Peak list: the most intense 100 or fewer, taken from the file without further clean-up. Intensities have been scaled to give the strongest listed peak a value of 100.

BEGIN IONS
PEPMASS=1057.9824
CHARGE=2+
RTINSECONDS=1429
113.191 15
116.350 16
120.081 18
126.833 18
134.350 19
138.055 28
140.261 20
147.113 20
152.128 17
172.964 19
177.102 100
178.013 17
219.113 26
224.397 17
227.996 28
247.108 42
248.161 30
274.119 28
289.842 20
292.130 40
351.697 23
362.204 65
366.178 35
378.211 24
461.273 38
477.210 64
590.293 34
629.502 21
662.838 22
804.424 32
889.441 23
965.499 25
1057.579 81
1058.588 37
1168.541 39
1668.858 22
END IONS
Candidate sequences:
  (cam)-FSGQLNNEGC(cam)FSQQVNTK (favoured)
Observed mass: 2113.950 Da
Ion assignments: immonium F (120.081), y1 (147.113), a1 (177.102), y2 (248.161), b2-18 (274.119), b2 (292.130), y3 (362.204), y4 (461.273), b4 (477.210), b5 (590.293), y7 (804.424), y10 (1168.541)

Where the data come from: Digestion of the proteins employed trypsin. Instrument = Q Exactive.